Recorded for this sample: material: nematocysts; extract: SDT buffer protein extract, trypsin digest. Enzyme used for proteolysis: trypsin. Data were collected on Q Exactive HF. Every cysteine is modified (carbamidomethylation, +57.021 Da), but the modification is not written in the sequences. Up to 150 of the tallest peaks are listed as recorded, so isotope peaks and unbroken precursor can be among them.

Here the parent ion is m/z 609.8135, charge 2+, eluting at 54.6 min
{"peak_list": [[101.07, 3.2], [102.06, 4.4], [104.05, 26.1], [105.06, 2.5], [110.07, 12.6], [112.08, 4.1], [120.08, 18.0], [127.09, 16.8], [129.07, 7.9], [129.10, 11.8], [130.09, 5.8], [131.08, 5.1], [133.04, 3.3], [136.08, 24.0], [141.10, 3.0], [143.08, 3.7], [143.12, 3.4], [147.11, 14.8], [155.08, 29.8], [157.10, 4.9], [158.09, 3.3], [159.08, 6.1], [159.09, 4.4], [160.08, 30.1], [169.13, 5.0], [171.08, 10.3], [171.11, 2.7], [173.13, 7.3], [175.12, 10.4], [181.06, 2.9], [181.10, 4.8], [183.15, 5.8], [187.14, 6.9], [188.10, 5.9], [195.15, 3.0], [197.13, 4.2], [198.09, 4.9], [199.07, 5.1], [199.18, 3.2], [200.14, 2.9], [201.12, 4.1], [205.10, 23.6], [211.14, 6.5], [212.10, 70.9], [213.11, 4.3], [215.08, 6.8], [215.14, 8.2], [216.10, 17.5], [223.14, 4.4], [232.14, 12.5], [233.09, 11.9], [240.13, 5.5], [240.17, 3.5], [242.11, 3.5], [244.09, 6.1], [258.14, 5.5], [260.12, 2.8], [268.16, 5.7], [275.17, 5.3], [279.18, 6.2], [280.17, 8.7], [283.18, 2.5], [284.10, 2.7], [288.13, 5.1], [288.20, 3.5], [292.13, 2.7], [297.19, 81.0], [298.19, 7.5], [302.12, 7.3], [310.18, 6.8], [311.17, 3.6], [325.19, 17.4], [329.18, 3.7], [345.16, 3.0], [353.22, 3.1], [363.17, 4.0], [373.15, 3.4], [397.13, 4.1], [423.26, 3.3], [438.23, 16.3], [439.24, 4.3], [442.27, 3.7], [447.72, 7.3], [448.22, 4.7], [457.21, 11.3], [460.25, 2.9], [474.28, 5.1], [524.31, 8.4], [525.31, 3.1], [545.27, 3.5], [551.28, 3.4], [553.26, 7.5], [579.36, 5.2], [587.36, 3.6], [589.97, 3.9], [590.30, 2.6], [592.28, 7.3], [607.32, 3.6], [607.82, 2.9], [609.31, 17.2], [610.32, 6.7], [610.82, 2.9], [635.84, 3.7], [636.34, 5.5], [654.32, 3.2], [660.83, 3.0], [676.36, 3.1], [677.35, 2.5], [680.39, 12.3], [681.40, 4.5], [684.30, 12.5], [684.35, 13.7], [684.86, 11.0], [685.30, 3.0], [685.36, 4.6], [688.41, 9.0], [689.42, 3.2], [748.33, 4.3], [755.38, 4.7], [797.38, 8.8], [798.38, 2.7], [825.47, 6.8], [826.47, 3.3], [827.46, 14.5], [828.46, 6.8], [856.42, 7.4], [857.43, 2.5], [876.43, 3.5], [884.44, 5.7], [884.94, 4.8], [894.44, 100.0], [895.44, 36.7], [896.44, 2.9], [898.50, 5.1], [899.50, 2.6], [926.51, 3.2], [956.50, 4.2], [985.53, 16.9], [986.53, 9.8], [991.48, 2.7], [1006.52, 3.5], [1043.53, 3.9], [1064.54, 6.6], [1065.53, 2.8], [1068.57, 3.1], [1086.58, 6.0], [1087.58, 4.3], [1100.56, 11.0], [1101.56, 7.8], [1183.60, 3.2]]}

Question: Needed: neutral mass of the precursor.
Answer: By the relation M = (m/z − 1.00728) × 2, M is 1217.612 Da.

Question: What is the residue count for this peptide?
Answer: Number of residues: 12.

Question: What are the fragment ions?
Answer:
147.11 y1 +K
275.17 y3 +GA
438.23 y4 +Y
553.26 y5 +D
684.30 y6 +M
797.38 y7 +L
894.44 y8 +P
447.72 y8++
1064.54 y10 +GL
155.08 b2 +GP
212.10 b3 +G
325.19 b4 +L
129.10 y1-H2O
130.09 y1-NH3
200.14 y2-H2O
201.12 y2-NH3
258.14 y3-NH3
876.43 y8-H2O
127.09 a2
297.19 a4
268.16 internal-PGL
292.13 internal-YGA
457.21 internal-PLMD
104.05 M immonium
136.08 Y immonium
105.06 M immonium isotope
213.11 b3 isotope
298.19 a4 isotope
439.24 y4 isotope
448.22 y8++ isotope
685.30 y6 isotope
798.38 y7 isotope
895.44 y8 isotope
896.44 y8 2nd isotope

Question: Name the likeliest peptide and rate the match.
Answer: GPGLPLMDYGAK (99%)
Likely interfering peptide: TNENPGLGSMHTIWLR, charge 3, m/z 609.31; its peaks: y1 175.12, b2 216.10, y2 288.20, y3 474.28, y4 587.36, y5 688.41, y6 825.47, y7 956.50, y8 1043.53, y9 1100.56